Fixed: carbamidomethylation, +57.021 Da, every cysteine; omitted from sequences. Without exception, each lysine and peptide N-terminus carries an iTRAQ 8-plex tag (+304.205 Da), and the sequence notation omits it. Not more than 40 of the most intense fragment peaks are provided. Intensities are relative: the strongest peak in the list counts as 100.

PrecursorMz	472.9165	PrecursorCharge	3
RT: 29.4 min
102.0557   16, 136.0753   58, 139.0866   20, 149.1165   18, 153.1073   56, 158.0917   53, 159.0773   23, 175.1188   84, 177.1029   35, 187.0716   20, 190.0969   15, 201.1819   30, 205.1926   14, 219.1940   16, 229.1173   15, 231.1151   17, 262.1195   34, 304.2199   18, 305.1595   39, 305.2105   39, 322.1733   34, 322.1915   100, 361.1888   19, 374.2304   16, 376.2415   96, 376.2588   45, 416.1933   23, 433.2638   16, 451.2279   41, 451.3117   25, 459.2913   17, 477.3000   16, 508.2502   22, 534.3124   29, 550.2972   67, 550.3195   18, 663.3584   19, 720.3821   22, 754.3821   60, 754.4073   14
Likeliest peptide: ATGEGFVEFR
Estimated probability: 99%
Close rivals: nothing close
PTMs: only the fixed ones
Formula: C57[13C]7H97N16[15N]O19
Calculated mass: 1415.7352 Da
Backbone bonds with an ion: 8 of 9
Source protein: RRM domain-containing protein (RBM12, A0ABI7ZVU7)
Protein's organism: Felis catus
Observed mass: 1415.728 Da
Ions assigned: 175.1188 (y1 +R), 322.1915 (y2 +F), 451.2279 (y3 +E), 550.2972 (y4 +V), 754.3821 (y6 +GF), 477.3000 (b2 +AT), 534.3124 (b3 +G), 663.3584 (b4 +E), 720.3821 (b5 +G), 158.0917 (y1-NH3), 305.1595 (y2-NH3), 459.2913 (b2-H2O), 159.0773 (TG internal), 187.0716 (GE internal), 229.1173 (VE internal), 102.0557 (immonium E), 305.2105 (whole tag)

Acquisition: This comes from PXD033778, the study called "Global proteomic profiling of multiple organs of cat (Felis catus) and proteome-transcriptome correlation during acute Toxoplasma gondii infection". Organism of origin: Felis catus. Conditions of this sample: time: 7 days post-infection. Proteolysis was carried out with trypsin. What were the spectra measured on? TripleTOF 5600.